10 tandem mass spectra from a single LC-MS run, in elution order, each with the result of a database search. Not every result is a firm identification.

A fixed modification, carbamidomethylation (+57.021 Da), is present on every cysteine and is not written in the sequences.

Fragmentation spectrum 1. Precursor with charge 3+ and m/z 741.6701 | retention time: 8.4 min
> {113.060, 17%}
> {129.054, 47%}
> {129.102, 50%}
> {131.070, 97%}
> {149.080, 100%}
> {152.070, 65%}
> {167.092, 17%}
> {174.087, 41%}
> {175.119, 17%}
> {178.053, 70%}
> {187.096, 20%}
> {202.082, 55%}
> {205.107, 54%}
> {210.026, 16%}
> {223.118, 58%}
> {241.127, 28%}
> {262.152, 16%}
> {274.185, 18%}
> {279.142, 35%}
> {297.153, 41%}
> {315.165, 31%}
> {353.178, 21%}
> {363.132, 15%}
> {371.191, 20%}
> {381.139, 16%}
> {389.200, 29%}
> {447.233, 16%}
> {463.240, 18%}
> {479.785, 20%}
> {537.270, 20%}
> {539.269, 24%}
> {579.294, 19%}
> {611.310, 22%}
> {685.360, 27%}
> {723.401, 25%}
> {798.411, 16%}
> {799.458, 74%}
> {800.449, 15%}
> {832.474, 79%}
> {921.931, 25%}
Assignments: -
Top hit: unknown
Measured neutral mass: 2221.988 Da

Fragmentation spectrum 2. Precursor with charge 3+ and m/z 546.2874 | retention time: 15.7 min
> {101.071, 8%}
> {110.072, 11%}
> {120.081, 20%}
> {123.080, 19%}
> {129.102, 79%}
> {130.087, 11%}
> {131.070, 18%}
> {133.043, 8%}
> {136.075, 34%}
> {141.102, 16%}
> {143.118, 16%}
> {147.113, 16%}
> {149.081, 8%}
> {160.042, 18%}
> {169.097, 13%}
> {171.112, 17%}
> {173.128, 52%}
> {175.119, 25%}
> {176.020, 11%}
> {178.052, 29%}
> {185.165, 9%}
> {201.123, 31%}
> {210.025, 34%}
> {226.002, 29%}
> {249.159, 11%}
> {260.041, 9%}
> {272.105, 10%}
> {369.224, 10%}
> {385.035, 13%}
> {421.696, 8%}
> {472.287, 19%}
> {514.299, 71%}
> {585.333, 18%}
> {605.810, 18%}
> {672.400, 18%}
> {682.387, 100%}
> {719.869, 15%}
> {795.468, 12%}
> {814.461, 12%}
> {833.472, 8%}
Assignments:
mz,ion
133.043,a(1)
175.119,y(1)
272.105,b(2)-NH3
421.696,b(7)++
514.299,y(4)
585.333,y(5)
682.387,y(6)
795.468,y(7)
Top hit: CKVN[Ammonia-loss]NKDLPAPIER (0.20); or CKVNN[Ammonia-loss]KDLPAPIER (0.20)
The peaks do not settle the modification site.
Measured neutral mass: 1635.840 Da

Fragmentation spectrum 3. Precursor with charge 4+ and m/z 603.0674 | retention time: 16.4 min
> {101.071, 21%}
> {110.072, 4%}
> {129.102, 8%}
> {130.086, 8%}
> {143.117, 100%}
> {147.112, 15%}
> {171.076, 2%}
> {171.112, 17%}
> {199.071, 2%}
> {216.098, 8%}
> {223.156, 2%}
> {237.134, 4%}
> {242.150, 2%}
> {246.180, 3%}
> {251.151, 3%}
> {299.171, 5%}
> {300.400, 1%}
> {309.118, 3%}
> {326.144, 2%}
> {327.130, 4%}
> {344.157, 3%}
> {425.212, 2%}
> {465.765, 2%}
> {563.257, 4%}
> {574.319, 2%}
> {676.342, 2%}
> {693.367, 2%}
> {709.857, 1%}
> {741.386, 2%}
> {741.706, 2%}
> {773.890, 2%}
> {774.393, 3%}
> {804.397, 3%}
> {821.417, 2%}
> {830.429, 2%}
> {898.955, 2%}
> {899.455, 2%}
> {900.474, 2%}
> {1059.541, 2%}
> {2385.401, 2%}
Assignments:
mz,ion
101.071,Q immonium
110.072,H immonium
129.102,y(1)-H2O
130.086,y(1)-NH3
143.117,a(2)
147.112,y(1)
171.112,b(2)
216.098,int(QS)
237.134,int(VH)
242.150,int(IQ)
246.180,y(2)
251.151,int(HL)
299.171,b(3)
465.765,y(9)++
574.319,y(6)
709.857,y(14)++
773.890,y(15)++
774.393,y(15)++ iso1
821.417,y(16)-H2O++
830.429,y(16)++
898.955,y(17)++
899.455,y(17)++ iso1
Top hit: GIQSQVHLQQSGSELRSPGSSVK (0.90)
Precursor mass error: -0.1 ppm
Backbone bonds with an ion: 10 of 22
Protein match: Immunoglobulin heavy variable V15-2 (Ighv15-2, A0A0A6YX72)
Measured neutral mass: 2408.240 Da
Cleavage: one end was not made by the enzyme
Order taken from the database: G1-I2, S4-V6, Q10-E14, L15-S17, P18-S21

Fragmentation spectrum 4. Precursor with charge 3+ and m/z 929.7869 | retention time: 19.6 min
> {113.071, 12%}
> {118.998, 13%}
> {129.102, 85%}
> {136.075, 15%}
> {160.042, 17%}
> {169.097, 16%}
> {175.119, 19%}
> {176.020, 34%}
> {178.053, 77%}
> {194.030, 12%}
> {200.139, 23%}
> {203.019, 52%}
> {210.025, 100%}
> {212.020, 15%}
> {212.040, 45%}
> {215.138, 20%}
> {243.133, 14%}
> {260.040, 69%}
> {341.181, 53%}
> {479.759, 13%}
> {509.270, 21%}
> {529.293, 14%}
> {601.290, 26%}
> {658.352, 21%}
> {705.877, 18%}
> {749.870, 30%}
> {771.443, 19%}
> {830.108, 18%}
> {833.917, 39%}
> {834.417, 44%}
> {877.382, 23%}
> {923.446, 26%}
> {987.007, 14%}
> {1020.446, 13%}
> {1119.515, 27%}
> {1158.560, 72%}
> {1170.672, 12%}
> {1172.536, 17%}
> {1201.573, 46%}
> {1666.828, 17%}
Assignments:
mz,ion
175.119,y(1)
215.138,a(2)
243.133,b(2)
341.181,int(PDK)
509.270,int(PAPDK)
529.293,b(5)
749.870,y(13)++
833.917,y(15)++
834.417,y(15)++ iso1
877.382,y(7)
923.446,precursor-NH3+++
1020.446,b(9)
1119.515,b(10)
1158.560,y(10)
1172.536,y(21)++
1666.828,y(15)
Top hit: ELAKSEMCAVPAPDKPALSEEEVER with an M+2 precursor (0.90)
Backbone bonds with an ion: 9 of 24
Protein match: Eukaryotic translation initiation factor 4 gamma 3 (Eif4g3, Q80XI3)
Measured neutral mass: 2786.339 Da (M+2 peak)
Order taken from the database: E1-L2, A3-K4, E6-A9, P11-A12, P13-K15, P16-L18, S19-E24

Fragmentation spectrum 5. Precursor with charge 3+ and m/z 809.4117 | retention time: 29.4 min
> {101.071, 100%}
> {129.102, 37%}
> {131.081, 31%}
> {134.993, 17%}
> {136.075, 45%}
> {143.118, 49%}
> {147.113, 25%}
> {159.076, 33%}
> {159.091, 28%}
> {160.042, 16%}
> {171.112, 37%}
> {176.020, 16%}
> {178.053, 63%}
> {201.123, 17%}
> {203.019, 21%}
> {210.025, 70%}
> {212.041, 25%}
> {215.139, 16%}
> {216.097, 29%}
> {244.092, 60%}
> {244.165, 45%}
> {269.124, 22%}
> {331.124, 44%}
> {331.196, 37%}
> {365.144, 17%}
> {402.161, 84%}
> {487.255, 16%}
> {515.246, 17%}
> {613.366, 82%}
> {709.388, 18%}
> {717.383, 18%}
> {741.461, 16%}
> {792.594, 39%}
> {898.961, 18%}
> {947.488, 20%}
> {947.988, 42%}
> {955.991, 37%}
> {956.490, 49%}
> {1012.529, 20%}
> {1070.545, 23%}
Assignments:
mz,ion
101.071,Q immonium
129.102,y(1)-H2O
131.081,a(2)
136.075,Y immonium
147.113,y(1)
159.076,b(2)
159.091,W immonium
244.165,y(2)
269.124,b(3)-H2O
331.124,int(SQD)
331.196,y(3)
402.161,b(4)
515.246,b(5)
613.366,y(6)
741.461,y(7)
Top hit: ASQDIN[Deamidated]SYLTWFQQKPGKSPK with an M+2 precursor (0.50); or ASQDINSYLTWFQ[Deamidated]QKPGKSPK with an M+2 precursor (0.20); or ASQDINSYLTWFQQ[Deamidated]KPGKSPK with an M+2 precursor (0.15)
Protein match: Ig kappa chain V-V region T1 (P01637)
Measured neutral mass: 2425.213 Da (M+2 peak)

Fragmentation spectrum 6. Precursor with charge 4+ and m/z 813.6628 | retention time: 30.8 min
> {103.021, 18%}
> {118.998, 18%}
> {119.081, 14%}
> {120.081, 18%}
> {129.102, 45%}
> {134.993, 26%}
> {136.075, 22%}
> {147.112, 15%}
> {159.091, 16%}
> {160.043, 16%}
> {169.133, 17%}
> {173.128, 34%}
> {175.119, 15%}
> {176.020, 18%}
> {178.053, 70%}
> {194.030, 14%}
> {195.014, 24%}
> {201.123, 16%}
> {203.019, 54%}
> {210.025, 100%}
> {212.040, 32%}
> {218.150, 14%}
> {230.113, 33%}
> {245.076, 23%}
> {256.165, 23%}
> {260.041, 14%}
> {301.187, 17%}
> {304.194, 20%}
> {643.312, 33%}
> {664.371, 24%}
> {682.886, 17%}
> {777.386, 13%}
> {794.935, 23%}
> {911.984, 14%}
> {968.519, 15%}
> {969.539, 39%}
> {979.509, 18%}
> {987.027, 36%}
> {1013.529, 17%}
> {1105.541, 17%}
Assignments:
mz,ion
129.102,y(1)-H2O
147.112,y(1)
201.123,y(2)-NH3
218.150,y(2)
245.076,b(2)
987.027,y(18)++
Top hit: EDAPVGPHLQSM[Oxidation]PSEQIRNQLTAMSSVLAK with an M+1 precursor (0.50)
Measured neutral mass: 3250.622 Da (M+1 peak)

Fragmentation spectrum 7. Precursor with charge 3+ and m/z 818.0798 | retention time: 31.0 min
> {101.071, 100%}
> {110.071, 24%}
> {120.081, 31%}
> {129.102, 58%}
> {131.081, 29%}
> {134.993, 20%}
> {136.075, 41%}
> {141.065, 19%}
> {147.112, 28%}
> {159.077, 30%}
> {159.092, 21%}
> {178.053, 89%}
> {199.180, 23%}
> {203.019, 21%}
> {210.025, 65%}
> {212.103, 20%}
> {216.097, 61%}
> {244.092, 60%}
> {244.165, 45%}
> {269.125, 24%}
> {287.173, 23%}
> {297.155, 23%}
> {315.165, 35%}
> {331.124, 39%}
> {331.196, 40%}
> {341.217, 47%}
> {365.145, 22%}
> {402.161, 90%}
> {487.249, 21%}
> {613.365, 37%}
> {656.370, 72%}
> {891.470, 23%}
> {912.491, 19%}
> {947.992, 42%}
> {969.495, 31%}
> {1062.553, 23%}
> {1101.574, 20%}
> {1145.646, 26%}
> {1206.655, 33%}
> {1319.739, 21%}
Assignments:
mz,ion
101.071,Q immonium
120.081,F immonium
129.102,y(1)-H2O
131.081,a(2)
136.075,Y immonium
141.065,b(2)-H2O
147.112,y(1)
159.077,b(2)
159.092,W immonium
244.165,y(2)
269.125,b(3)-H2O
297.155,int(INS-H2O)
315.165,int(INS)
331.124,int(SQD)
331.196,y(3)
365.145,int(NSY)
402.161,b(4)
656.370,y(6)
969.495,y(16)++
Top hit: ASQDINSYLSWFQQKPGK[Carbamyl]SPK (0.25); or ASQDINSYLSWFQQK[Carbamyl]PGKSPK (0.10)
The peaks do not settle the modification site.
Measured neutral mass: 2451.218 Da

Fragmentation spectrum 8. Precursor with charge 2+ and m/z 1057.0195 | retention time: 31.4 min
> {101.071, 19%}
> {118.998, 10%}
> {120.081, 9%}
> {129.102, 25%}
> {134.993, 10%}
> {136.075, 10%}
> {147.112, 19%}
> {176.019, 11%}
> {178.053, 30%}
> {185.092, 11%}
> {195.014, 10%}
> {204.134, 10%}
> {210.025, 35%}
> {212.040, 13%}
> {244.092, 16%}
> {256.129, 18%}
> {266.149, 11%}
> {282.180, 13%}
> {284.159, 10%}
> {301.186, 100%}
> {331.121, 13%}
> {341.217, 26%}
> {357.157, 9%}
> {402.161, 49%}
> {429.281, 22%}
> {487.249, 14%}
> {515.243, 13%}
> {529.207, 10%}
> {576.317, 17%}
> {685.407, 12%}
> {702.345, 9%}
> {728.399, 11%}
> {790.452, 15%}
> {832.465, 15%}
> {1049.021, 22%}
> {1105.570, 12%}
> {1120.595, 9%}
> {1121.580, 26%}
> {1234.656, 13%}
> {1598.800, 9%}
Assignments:
mz,ion
101.071,Q immonium
120.081,F immonium
129.102,y(1)-H2O
136.075,Y immonium
147.112,y(1)
204.134,y(2)
244.092,int(QD)
284.159,y(3)-NH3
301.186,y(3)
331.121,int(SQD)
402.161,b(4)
429.281,y(4)
487.249,a(5)
515.243,b(5)
832.465,y(7)
1121.580,y(9)
1234.656,y(10)
1598.800,y(13)
Top hit: ASQDINSYLSW[Oxidation]FQQKPGK (0.70)
Measured neutral mass: 2112.024 Da

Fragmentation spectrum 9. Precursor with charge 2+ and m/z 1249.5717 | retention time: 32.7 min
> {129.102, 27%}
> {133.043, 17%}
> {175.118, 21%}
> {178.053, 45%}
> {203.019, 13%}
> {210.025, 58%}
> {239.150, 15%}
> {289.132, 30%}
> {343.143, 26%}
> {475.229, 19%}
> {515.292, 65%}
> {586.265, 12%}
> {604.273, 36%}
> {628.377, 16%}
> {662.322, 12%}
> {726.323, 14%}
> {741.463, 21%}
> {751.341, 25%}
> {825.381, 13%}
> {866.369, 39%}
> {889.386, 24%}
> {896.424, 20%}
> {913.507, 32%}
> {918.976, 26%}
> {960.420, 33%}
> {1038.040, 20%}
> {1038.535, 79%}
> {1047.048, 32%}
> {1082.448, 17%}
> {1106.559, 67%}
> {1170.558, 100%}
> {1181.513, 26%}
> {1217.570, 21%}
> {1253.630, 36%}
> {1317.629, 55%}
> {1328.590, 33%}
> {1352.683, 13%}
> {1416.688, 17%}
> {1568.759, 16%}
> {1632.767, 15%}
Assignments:
mz,ion
133.043,C(cam) immonium
175.118,y(1)
289.132,int(CK)
343.143,b(3)-H2O
475.229,y(3)-NH3
586.265,b(5)-H2O
604.273,b(5)
662.322,y(5)-CH4SO
726.323,y(5)
751.341,b(6)
825.381,y(6)-CH4SO
866.369,b(7)
889.386,y(6)
896.424,y(7)-CH4SO
960.420,y(7)
1082.448,b(9)
1106.559,y(9)-CH4SO
1170.558,y(9)
1181.513,b(10)
1217.570,precursor-CH4SO++
1253.630,y(10)-CH4SO
1317.629,y(10)
1328.590,b(11)
1416.688,y(11)
1632.767,y(13)
Top hit: LSCKDFDSEVFPIAYM[Oxidation]SW[Dioxidation]VR (0.85)
Precursor mass error: -0.2 ppm
Backbone bonds with an ion: 10 of 19
Protein match: Immunoglobulin heavy variable V15-2 (Ighv15-2, A0A0A6YX72)
Measured neutral mass: 2497.129 Da
Order taken from the database: L1-D5, S8-E9, P12-I13, M16-V19

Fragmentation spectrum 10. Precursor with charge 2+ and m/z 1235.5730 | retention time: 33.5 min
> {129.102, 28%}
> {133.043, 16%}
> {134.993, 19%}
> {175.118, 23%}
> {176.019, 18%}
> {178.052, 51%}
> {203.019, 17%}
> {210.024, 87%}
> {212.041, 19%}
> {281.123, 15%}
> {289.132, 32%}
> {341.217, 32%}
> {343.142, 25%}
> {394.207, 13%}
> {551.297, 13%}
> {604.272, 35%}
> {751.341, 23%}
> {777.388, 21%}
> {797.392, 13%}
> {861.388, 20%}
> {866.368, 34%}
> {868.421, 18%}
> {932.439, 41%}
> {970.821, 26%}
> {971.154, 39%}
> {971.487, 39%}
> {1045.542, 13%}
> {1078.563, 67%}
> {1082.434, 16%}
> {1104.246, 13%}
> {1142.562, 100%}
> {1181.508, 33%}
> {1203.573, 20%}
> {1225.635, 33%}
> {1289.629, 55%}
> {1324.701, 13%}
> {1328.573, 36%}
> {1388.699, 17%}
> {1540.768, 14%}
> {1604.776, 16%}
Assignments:
mz,ion
133.043,C(cam) immonium
175.118,y(1)
289.132,int(CK)
343.142,b(3)-H2O
551.297,y(4)
604.272,b(5)
751.341,b(6)
797.392,y(6)-CH4SO
861.388,y(6)
866.368,b(7)
868.421,y(7)-CH4SO
1078.563,y(9)-CH4SO
1082.434,b(9)
1142.562,y(9)
1181.508,b(10)
1203.573,precursor-CH4SO++
1225.635,y(10)-CH4SO
1289.629,y(10)
1324.701,y(11)-CH4SO
1328.573,b(11)
1388.699,y(11)
1540.768,y(13)-CH4SO
1604.776,y(13)
Top hit: LSCKDFDSEVFPIAYM[Oxidation]SW[Trp->Kynurenin]VR (0.85)
Precursor mass error: -1.2 ppm
Backbone bonds with an ion: 9 of 19
Protein match: Immunoglobulin heavy variable V15-2 (Ighv15-2, A0A0A6YX72)
Measured neutral mass: 2469.131 Da
Order taken from the database: L1-D5, S8-E9, P12-A14, Y15-M16, S17-V19

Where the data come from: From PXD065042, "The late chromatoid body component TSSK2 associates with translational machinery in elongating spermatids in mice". The analysed material came from Mus musculus. The digesting enzyme was trypsin. How were the spectra acquired? On Q Exactive HF, using HCD.